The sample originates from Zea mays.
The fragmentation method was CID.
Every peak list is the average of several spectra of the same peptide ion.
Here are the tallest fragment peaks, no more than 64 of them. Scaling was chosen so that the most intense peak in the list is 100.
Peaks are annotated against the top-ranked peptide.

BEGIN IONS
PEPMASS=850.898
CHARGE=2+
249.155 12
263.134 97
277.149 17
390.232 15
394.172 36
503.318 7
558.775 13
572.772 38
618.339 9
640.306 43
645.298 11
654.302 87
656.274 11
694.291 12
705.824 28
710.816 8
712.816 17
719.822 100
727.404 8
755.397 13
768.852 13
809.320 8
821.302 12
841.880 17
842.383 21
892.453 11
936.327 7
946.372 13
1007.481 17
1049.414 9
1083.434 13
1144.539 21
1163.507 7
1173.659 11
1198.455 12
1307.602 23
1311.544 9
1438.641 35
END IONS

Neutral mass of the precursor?
Result 1699.781 Da; calc: (m/z − 1.00728) × 2.

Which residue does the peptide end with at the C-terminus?
Phenylalanine (F).

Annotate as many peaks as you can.
249.155 a2
263.134 y2
277.149 b2
390.232 b3
394.172 y3
503.318 b4
572.772 b9²⁺
618.339 b5
645.298 b10-H2O²⁺
654.302 b10²⁺
656.274 y10²⁺
694.291 y5
710.816 b11-H2O²⁺
712.816 y11²⁺
719.822 b11²⁺
727.404 a6
755.397 b6
809.320 y6
841.880 parent-H2O²⁺
842.383 parent-NH3²⁺
892.453 b7
946.372 y7
1007.481 b8
1083.434 y8
1144.539 b9
1198.455 y9
1307.602 b10
1311.544 y10
1438.641 b11

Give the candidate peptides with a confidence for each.
LYILDHHDHYMPF
Chance of being right: 0.99
Could also be: none close